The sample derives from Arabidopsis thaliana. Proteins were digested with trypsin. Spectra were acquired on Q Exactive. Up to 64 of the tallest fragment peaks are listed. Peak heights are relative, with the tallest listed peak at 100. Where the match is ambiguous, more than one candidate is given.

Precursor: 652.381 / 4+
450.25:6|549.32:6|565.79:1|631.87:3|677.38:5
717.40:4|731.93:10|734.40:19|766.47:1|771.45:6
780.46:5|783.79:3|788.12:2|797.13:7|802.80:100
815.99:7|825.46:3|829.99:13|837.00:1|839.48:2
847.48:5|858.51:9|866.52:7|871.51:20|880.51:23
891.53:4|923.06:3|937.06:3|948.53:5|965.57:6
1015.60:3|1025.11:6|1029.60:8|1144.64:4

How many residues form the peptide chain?
Residue count: 25.

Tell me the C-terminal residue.
R, arginine.

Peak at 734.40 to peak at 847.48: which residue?
Measured gap 113.08 versus residue mass 113.08: a match to leucine or isoleucine (L/I).

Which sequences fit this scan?
SLGGSRPGLPTGRLIPVTLGQVFQR - near certain, 99%

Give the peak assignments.
450.25 y3, 549.32 y4, 677.38 y5, 731.93 b15 2+, 734.40 y6, 771.45 b16-H2O 2+, 780.46 b16 2+, 783.79 y22 3+, 802.80 y23 3+, 825.46 b9, 829.99 b17 2+, 847.48 y7, 871.51 b18-H2O 2+, 880.51 b18 2+, 891.53 y16 2+, 937.06 b19 2+, 948.53 y8, 965.57 b20 2+, 1025.11 y19 2+, 1029.60 b21 2+, 1144.64 y10